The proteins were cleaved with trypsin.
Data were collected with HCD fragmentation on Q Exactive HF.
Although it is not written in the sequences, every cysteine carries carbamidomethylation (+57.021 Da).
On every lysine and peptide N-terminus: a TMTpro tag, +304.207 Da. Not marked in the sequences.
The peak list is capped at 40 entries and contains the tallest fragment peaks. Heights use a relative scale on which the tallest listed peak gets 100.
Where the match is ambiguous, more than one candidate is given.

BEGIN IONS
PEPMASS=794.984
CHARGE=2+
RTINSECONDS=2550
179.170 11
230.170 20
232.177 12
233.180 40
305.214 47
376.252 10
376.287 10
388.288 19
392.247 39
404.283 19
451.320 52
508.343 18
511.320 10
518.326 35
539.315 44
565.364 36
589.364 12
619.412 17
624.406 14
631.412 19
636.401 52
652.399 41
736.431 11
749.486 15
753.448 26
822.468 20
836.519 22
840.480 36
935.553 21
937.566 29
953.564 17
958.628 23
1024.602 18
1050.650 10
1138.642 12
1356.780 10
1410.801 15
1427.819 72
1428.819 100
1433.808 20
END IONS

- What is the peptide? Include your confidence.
  SFITSIANK (prob. 0.99)

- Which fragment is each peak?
  y1 451.320, y3 636.401, whole tag 305.214, b2 539.315, b3 652.399, b1 392.247, y2 565.364, b5 840.480, y6 937.566, b4 753.448, y5 836.519, b6-H2O 935.553, b5-H2O 822.468, b7 1024.602, b6 953.564, y4 749.486, a3 624.406, b8 1138.642, y7 1050.650, a2 511.320